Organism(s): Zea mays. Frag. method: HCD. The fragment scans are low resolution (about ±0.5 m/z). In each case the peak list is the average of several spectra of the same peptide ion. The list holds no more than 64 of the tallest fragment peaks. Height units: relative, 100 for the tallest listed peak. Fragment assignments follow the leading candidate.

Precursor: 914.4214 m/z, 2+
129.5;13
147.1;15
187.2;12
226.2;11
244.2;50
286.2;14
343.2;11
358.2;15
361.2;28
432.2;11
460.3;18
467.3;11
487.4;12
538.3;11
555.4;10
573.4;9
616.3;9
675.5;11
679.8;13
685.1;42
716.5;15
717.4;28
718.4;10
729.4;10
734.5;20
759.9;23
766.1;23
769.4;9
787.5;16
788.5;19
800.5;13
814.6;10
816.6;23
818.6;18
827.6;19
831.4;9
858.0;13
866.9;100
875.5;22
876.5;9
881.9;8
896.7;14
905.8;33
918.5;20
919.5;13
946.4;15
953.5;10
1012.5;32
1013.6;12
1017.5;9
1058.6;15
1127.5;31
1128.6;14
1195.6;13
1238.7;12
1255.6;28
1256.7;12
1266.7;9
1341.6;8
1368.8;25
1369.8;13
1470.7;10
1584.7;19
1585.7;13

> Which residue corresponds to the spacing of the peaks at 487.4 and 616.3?
The gap comes to 128.9. The residue that fits is glutamate (E), residue mass 129.0.

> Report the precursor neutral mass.
By the relation M = (m/z − 1.00728) × 2, M is 1826.828 Da.

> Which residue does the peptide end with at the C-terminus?
Lysine, symbol K.

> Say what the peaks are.
244.2,y2
358.2,y3
487.4,y4
616.3,y5
717.4,y6
788.5,y7
875.5,y8
1012.5,y9
1127.5,y10
1255.6,y11
1368.8,y12
685.1,y12(2+)
734.5,y13(2+)
827.6,y15(2+)
361.2,b4
460.3,b5
573.4,b6
816.6,b8
953.5,b9
1341.6,b13
1470.7,b14
1584.7,b15
226.2,y2-H2O
818.6,y15-H2O(2+)
343.2,b4-H2O
1195.6,b12-NH3
432.2,a5
147.1,a2 or y1
555.4,b6-H2O or y10-H2O(2+)
905.8,parent-H2O(2+)
718.4,y6 M+1
876.5,y8 M+1
1013.6,y9 M+1
1128.6,y10 M+1
1256.7,y11 M+1
1369.8,y12 M+1
1585.7,b15 M+1

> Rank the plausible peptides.
  SSGEVLQDHSATEENPK	99%

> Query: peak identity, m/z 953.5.
m/z 953.5 = b9; the first 9 residues (SSGEVLQDH), charge 1+.